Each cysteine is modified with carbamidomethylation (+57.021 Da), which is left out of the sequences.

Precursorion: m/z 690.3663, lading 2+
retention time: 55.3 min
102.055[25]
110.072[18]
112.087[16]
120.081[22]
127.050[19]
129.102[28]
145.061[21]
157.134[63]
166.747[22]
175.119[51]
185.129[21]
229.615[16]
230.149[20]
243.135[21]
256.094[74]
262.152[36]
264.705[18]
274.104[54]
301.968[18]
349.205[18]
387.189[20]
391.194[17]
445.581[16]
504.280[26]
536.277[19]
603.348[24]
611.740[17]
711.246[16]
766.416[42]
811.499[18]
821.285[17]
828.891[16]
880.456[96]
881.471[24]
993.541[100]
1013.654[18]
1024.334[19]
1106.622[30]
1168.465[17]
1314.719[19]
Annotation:
y1: 175.119
y2: 262.152
y3: 391.194
y4: 504.280
y5: 603.348
y6: 766.416
y7: 880.456
y8: 993.541
y9: 1106.622
b2: 145.061
b3: 274.104
b4: 387.189
b2-H2O: 127.050
b3-H2O: 256.094
int EI: 243.135
imm. E: 102.055
imm. R-NH3: 112.087
Top hit: GSEIINYVLESR, secure, 99%
Modified residues: none
Monoisotopic mass: 1378.7092 Da
Matched intensity: 58%
Bonds covered: 10 of 11
Species: Homo sapiens
Neutral mass: 1378.718 Da
Residues the ladder does not order: G1-S2

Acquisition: Material from Homo sapiens was analysed. Conditions of this sample: clinical group: histologically normal; time: adult; material: heart; extract: basic reversed-phase peptide fractionation; method: basic reversed-phase fractionation, LTQ Orbitrap Velos; fraction: 26. Acquired with HCD fragmentation.